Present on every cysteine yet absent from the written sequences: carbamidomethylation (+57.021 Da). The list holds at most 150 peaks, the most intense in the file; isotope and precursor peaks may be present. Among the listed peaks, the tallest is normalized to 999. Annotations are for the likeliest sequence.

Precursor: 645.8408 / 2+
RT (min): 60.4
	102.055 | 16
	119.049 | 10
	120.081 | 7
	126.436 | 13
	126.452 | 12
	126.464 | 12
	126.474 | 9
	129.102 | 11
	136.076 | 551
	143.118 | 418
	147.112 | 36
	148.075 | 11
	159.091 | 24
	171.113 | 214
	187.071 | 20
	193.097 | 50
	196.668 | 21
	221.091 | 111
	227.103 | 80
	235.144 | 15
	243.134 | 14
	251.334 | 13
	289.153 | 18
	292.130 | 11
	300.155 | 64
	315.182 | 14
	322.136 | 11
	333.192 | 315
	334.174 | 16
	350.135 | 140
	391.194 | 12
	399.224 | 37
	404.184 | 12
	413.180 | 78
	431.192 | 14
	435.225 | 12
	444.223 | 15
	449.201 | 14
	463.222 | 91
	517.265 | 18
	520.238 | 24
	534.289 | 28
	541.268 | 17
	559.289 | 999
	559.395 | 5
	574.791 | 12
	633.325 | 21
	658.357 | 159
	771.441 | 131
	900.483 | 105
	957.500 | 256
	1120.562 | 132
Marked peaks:
immonium E	102.055
y1-H2O	129.102
immonium Y	136.076
a2	143.118
y1	147.112
immonium W	159.091
b2	171.113
int(GE)	187.071
int(YG-CO)	193.097
int(YG)	221.091
int(PE)	227.103
int(EL)	243.134
int(GEL)	300.155
y2-H2O	315.182
y2	333.192
b3	334.174
int(YGE)	350.135
b4	391.194
int(GELV)	399.224
int(PEW)	413.180
y3-H2O	444.223
int(VYGE)	449.201
b5	520.238
y4-H2O	541.268
y4	559.289
b6	633.325
y5	658.357
y6	771.441
y7	900.483
y8	957.500
y9	1120.562
First choice: AVYGELVPEWK
Chance of being right: 99%
Formula: C62H91N13O17
Calculated mass: 1289.6656 Da
Error: +1.1 ppm
Intensity explained: 92%
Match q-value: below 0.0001
Protein: Beta-lactamase-related domain-containing protein (SMACR_05655, A0A8S8ZLG5)
Taxon: Sordaria macrospora
Precursor neutral mass: 1289.667 Da
Order not fixed by the main ion series: A1-V2, P8-E9

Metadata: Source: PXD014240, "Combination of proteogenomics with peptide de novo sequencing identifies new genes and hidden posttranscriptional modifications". Organism of origin: Sordaria macrospora. Experimental condition: strain: R19027 (wild type); genotype: wild type; genome: PRJNA391581; material: mycelium; time: 7 days; medium: BMM liquid medium; method: trypsin digestion, pH 8. Digestion of the proteins employed trypsin.